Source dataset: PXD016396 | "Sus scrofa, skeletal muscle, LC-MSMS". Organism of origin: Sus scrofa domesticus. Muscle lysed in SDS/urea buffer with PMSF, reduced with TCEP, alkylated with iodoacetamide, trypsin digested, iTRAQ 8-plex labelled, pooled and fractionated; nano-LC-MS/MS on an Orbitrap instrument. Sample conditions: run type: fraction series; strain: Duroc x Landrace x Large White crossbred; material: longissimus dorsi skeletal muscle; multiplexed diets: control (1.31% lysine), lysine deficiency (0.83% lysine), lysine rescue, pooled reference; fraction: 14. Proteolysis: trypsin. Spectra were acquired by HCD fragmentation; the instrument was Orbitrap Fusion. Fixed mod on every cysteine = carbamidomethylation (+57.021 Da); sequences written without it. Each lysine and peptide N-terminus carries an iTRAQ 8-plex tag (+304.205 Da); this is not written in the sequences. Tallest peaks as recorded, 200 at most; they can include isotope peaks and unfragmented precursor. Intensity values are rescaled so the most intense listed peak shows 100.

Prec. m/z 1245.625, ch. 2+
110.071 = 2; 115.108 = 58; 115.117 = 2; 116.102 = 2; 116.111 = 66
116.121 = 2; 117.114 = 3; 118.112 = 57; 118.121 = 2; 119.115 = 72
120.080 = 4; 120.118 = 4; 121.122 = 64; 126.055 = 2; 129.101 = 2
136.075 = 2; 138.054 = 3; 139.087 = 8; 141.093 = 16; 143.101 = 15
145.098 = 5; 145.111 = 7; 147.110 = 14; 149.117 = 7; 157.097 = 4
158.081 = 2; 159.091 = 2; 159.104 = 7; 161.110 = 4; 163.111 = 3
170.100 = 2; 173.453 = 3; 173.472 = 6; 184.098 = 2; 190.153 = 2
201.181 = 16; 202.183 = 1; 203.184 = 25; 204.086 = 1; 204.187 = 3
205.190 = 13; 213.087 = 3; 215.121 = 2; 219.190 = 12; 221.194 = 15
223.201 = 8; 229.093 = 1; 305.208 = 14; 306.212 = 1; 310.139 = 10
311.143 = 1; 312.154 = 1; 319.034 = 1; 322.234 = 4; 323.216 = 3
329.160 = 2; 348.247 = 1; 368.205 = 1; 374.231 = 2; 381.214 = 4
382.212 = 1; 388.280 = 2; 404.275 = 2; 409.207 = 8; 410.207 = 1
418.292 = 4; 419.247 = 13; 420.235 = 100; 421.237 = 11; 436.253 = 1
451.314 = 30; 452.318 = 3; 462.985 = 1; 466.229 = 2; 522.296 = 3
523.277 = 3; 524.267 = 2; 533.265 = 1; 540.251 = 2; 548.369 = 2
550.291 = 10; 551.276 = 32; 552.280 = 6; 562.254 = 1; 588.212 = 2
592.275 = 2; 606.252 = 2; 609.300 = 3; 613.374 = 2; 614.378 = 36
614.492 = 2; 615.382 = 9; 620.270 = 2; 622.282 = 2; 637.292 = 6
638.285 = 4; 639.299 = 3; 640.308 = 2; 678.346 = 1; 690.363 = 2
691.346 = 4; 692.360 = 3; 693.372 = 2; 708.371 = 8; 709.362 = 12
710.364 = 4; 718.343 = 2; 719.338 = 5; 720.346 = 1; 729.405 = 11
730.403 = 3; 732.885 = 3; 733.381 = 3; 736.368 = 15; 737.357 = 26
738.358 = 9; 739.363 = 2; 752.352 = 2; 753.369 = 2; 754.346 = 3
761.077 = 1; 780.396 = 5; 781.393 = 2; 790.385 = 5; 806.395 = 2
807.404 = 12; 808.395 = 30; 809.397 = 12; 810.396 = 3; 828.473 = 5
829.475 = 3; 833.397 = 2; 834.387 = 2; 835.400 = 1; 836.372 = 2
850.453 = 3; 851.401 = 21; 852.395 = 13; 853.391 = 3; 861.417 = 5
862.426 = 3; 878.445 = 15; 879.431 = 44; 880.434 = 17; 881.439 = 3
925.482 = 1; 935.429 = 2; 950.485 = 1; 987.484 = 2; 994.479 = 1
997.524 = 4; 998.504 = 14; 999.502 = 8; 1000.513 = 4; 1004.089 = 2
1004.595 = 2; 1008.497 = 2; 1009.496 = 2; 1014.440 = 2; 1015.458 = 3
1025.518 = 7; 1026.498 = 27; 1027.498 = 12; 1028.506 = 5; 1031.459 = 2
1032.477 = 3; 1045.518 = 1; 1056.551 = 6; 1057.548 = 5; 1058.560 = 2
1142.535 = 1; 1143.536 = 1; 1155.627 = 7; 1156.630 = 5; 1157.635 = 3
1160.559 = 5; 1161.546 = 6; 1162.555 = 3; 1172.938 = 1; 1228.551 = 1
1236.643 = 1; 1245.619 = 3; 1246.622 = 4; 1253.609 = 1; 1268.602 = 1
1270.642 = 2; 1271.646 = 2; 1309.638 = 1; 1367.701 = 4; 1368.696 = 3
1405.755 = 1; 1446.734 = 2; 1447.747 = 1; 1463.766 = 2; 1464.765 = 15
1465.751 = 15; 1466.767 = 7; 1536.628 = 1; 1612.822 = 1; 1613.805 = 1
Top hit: N(+0.98)MWAAFPPDVGGNVDYK
Chance of being right: 98%
Modifications: deamidation on N1 | Cleavages seen: 14 of 16 | Neutral mass: 2489.235 Da | Stretches of unproven order: G11-N13
Fragment matches:
115.11 tag reporter
115.12 tag reporter
116.10 tag reporter
116.11 tag reporter
116.12 tag reporter
117.11 tag reporter
118.11 tag reporter
118.12 tag reporter
119.12 tag reporter
120.12 tag reporter
121.12 tag reporter
129.10 int VG-CO
136.08 immonium Y
157.10 int VG
159.09 immonium W
213.09 int PD
229.09 int GGN
310.14 int PPD
311.14 int PPD isotope
312.15 int PDV
329.16 int WAA
409.21 int PPDV
410.21 int PPDV isotope
420.24 b1
421.24 b1 isotope
451.31 y1
452.32 y1 isotope
466.23 int PPDVG
523.28 a2
533.27 b2-H2O
551.28 b2
552.28 b2 isotope
614.38 y2
615.38 y2 isotope
709.36 a3
710.36 a3 isotope
719.34 b3-H2O
720.35 b3-H2O isotope
729.41 y3
730.40 y3 isotope
732.89 y11 2+
733.38 y11 2+ isotope
737.36 b3
738.36 b3 isotope
739.36 b3 2nd isotope
780.40 a4
781.39 a4 isotope
790.39 b4-H2O
808.40 b4
809.40 b4 isotope
810.40 b4 2nd isotope
828.47 y4
829.48 y4 isotope
861.42 b5-H2O
862.43 b5-H2O isotope
879.43 b5
880.43 b5 isotope
881.44 b5 2nd isotope
925.48 y5-NH3
998.50 a6
999.50 a6 isotope
1000.51 a6 2nd isotope
1008.50 b6-H2O
1009.50 b6-H2O isotope
1026.50 b6
1027.50 b6 isotope
1028.51 b6 2nd isotope
1056.55 y7
1057.55 y7 isotope
1058.56 y7 2nd isotope
1155.63 y8
1156.63 y8 isotope
1157.64 y8 2nd isotope
1245.62 precursor 2+
1270.64 y9
1271.65 y9 isotope
1367.70 y10
1368.70 y10 isotope
1446.73 y11-H2O
1447.75 y11-H2O isotope
1464.77 y11